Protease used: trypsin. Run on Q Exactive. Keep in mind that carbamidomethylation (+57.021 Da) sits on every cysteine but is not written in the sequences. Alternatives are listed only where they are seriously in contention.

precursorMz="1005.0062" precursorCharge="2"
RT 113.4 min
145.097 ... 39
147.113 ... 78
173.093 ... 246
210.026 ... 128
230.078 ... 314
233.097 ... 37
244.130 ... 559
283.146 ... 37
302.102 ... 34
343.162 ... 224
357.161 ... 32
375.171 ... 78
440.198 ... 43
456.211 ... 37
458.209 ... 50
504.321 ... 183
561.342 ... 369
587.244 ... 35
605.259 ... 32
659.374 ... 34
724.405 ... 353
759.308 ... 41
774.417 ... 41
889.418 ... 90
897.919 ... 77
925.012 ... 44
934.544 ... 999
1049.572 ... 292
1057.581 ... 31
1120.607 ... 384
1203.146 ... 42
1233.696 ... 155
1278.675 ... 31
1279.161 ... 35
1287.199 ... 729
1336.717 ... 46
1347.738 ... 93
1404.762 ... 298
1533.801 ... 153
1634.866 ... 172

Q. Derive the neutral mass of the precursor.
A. Mass (neutral) 2007.998 Da, computed as (m/z − 1.00728) × 2.

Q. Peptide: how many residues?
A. It has 19 residues.

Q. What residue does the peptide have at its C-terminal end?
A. Lysine (K).

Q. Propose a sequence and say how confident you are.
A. TAAMTEGNLADPIYGPFLK
Probability: 99%

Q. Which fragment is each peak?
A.
- a2+, 145.097
- y1+, 147.113
- b2+, 173.093
- internal MT, 233.097
- b3+, 244.130
- b4-H2O+, 357.161
- b4+, 375.171
- b5-H2O+, 458.209
- y4+, 504.321
- y5+, 561.342
- b6+, 605.259
- y6+, 724.405
- b8-NH3+, 759.308
- b9+, 889.418
- y8+, 934.544
- y9+, 1049.572
- y10+, 1120.607
- y11+, 1233.696
- y12+, 1347.738
- y13+, 1404.762
- y14+, 1533.801
- y15+, 1634.866

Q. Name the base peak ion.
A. m/z 934.544, ion y8+, the last 8 residues (PIYGPFLK), charge 1+.

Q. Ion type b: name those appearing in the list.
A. b2, b3, b4, b6 and b9.